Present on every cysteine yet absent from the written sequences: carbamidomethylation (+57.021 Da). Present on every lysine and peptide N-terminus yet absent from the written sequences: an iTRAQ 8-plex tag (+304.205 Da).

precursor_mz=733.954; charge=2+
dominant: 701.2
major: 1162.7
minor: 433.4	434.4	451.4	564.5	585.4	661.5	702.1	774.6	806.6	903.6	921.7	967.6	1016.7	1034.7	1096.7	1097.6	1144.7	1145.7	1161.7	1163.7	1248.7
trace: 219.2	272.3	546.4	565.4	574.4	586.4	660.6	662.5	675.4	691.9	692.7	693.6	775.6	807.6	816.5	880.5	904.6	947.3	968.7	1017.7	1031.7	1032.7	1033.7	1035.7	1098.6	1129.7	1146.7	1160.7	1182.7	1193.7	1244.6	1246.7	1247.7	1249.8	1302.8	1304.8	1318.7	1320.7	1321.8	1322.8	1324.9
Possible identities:
- QLDIELK: about even
- QLDLELK: about even
- LQDLELK: less likely
Neutral mass: 1465.893 Da
Peak annotations (best match): 451.4 -> y1 | 564.5 -> y2 | 693.6 -> y3 | 806.6 -> y4 | 921.7 -> y5 | 1034.7 -> y6 | 433.4 -> b1 | 546.4 -> b2 | 661.5 -> b3 | 774.6 -> b4 | 903.6 -> b5 | 1016.7 -> b6 | 675.4 -> y3-H2O | 565.4 -> y2 13C | 662.5 -> b3 13C | 775.6 -> b4 13C | 807.6 -> y4 13C | 1035.7 -> y6 13C

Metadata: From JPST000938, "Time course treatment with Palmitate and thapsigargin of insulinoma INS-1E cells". Derived from Rattus rattus. Cleavage enzyme: trypsin. Spectra were acquired by CID fragmentation; the instrument was LTQ Orbitrap Velos. The fragment scans are low resolution (about ±0.5 m/z).